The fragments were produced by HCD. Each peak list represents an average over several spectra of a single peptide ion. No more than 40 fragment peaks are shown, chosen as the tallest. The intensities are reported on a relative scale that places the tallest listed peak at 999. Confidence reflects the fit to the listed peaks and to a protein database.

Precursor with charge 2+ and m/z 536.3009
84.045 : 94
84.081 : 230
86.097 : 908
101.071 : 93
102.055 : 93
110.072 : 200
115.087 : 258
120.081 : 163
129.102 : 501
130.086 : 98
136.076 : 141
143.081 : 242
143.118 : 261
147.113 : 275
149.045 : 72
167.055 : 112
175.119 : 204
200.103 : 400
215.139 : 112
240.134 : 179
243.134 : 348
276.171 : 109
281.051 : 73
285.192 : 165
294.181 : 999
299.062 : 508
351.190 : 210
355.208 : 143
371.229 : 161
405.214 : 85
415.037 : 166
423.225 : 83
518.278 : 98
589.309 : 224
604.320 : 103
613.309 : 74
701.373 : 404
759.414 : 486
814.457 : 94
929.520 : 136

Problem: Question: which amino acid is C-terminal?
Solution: K, that is, lysine.

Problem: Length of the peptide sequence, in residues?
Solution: 11 residues.

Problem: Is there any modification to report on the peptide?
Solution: The answer is no.

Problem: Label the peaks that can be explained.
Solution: 147.113 y1 +K, 355.208 y3 +HA, 589.309 y5 +AY, 759.414 y7 +GI, 929.520 y9 +GL, 143.081 b2 +AA, 200.103 b3 +G, 129.102 y1-H2O, 130.086 y1-NH3, 115.087 a2, 405.214 int(GIAY), 84.081 imm(K-NH3), 86.097 imm(L/I), 110.072 imm(H), 136.076 imm(Y)

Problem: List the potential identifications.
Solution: AAGLGIAYHAK
Match probability: 99%

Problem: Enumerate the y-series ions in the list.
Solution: y1, y3, y5, y7 and y9.